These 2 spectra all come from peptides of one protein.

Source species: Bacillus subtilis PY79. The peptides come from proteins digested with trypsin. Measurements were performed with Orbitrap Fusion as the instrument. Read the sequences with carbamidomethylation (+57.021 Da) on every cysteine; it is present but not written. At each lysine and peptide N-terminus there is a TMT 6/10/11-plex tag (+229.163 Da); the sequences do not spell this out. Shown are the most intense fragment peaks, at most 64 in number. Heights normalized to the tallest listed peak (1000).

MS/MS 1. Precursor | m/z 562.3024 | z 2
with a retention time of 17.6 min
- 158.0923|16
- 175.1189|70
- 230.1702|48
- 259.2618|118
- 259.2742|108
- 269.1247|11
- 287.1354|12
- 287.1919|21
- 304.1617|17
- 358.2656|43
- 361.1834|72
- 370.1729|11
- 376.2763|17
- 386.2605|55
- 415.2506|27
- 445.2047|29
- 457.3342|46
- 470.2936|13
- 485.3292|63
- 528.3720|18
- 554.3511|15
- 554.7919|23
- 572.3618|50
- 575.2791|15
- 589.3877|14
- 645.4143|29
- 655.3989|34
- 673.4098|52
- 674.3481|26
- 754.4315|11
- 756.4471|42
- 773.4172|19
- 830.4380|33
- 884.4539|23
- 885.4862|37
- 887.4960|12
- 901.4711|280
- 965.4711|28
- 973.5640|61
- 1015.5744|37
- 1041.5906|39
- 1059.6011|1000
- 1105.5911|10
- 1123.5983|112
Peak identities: 175.1189 (y1), 304.1617 (y2), 287.1919 (b1), 386.2605 (b2), 485.3292 (b3), 572.3618 (b4), 673.4098 (b5), 158.0923 (y1-NH3), 287.1354 (y2-NH3), 575.2791 (y5-CH4SO), 674.3481 (y6-CH4SO), 773.4172 (y7-CH4SO), 554.3511 (b4-H2O), 655.3989 (b5-H2O), 756.4471 (b6-CH4SO), 885.4862 (b7-CH4SO), 358.2656 (a2), 457.3342 (a3), 645.4143 (a5), 1123.5983 (precursor), 230.1702 (intact tag)
Match: GVVSTM[Oxidation]ER
Conf.: 0.99

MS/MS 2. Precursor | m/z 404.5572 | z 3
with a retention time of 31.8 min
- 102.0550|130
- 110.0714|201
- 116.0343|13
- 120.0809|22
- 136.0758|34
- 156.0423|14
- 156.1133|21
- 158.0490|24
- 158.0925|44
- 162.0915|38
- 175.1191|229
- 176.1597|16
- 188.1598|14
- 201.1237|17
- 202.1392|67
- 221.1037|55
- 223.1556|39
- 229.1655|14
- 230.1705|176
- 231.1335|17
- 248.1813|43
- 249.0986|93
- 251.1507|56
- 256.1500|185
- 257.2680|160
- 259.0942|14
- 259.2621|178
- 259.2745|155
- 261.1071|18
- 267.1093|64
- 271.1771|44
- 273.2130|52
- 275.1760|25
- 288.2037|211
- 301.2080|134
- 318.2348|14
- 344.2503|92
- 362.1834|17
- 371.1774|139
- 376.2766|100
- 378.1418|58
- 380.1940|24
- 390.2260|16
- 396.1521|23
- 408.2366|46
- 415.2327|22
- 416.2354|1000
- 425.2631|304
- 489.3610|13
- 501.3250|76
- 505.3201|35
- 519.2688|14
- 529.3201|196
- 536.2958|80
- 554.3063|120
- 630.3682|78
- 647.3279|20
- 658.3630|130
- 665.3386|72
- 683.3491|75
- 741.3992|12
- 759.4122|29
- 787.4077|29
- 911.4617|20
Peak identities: 175.1191 (y1), 288.2037 (y2), 425.2631 (y3), 554.3063 (y4), 683.3491 (y5), 911.4617 (y7), 301.2080 (b1), 416.2354 (b2), 529.3201 (b3), 658.3630 (b4), 787.4077 (b5), 158.0925 (y1-NH3), 271.1771 (y2-NH3), 408.2366 (y3-NH3), 536.2958 (y4-H2O), 665.3386 (y5-H2O), 273.2130 (a1), 501.3250 (a3), 630.3682 (a4), 759.4122 (a5), 223.1556 (int. HL-CO), 249.0986 (int. EH-H2O), 251.1507 (int. HL), 259.0942 (int. EE), 267.1093 (int. EH), 362.1834 (int. EHL-H2O), 378.1418 (int. EEH-H2O), 380.1940 (int. EHL), 396.1521 (int. EEH), 102.0550 (imm(E)), 110.0714 (imm(H)), 230.1705 (intact tag)
Match: ADLEEHLR
Conf.: 0.99

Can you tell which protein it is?
Threonine--tRNA ligase 1 (thrS, P18255).

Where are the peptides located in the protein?
ADLEEHLR (229-236), GVVSTMER (521-528).

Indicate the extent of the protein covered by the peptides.
They account for 16 of the protein's 643 residues (2%).